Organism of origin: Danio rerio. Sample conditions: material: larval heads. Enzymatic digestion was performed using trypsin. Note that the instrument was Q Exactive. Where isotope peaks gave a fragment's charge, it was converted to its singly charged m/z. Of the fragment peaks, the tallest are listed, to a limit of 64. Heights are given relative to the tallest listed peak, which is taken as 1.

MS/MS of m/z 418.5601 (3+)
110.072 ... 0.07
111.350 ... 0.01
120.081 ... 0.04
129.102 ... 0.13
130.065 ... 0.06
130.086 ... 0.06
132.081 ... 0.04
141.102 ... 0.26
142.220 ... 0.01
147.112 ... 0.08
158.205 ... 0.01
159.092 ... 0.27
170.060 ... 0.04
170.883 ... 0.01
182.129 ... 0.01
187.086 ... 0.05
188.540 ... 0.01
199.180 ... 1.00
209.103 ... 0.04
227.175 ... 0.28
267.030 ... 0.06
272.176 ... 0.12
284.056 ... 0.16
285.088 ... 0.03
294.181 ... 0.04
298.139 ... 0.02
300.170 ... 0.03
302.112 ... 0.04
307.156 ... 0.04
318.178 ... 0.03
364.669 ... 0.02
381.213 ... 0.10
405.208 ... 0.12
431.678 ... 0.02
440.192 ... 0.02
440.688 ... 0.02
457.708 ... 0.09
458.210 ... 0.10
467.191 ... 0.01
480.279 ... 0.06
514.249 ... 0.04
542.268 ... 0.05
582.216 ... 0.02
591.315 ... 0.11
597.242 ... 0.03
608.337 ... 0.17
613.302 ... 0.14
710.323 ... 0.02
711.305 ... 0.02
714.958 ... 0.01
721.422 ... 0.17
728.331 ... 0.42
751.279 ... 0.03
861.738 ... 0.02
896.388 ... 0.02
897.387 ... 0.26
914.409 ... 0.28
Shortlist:
1) LLIWDAHSGNK - 0.99
Molecular formula: C57H88N16O16
Theoretical neutral mass: 1252.6564 Da
Intensity explained: 67%
Taxon: Danio rerio
Observed mass: 1252.658 Da
Order not fixed by the main ion series: G9-N10
Annotated peaks: 147.112 = y1; 318.178 = y3; 405.208 = y4; 542.268 = y5; 613.302 = y6; 307.156 = y6++; 728.331 = y7; 364.669 = y7++; 914.409 = y8; 457.708 = y8++; 514.249 = y9++; 227.175 = b2; 129.102 = y1-H2O; 130.086 = y1-NH3; 710.323 = y7-H2O; 711.305 = y7-NH3; 897.387 = y8-NH3; 199.180 = a2; 209.103 = internal-AH; 272.176 = internal-IW-CO; 300.170 = internal-IW; 302.112 = internal-WD; 110.072 = Imm-H; 159.092 = Imm-W